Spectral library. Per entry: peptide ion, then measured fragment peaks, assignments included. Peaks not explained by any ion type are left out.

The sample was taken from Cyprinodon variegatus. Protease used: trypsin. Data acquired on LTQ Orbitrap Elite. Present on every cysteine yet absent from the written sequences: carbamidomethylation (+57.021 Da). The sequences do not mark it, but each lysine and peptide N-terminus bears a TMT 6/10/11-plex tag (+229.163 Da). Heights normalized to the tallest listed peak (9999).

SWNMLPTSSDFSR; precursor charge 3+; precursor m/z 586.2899
104.05 [1025] = immonium M
120.08 [763] = immonium F
175.12 [887] = y1
230.17 [2351] = whole tag
317.20 [897] = b1
409.22 [1784] = y3
475.29 [690] = a2
503.28 [1146] = b2
589.33 [2639] = a3
617.32 [9999] = b3
720.37 [2021] = a4
748.36 [1609] = b4
799.35 [1011] = y7
878.40 [1506] = y8-H2O
879.39 [723] = y8-NH3
896.41 [3845] = y8
Reliability: almost certain

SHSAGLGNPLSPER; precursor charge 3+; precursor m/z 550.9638
175.12 [3752] = y1
227.63 [4685] = b2++
230.17 [4758] = whole tag
262.14 [2885] = b3-H2O++
297.66 [2033] = b4-H2O++
306.67 [3731] = b4++
335.18 [9999] = b5++
384.19 [3569] = y3-NH3
401.21 [3571] = y3
454.26 [3063] = b2
488.25 [5306] = y4
541.29 [8029] = b3
601.33 [2664] = y5
669.35 [5285] = b5
698.38 [6708] = y6
Reliability: almost certain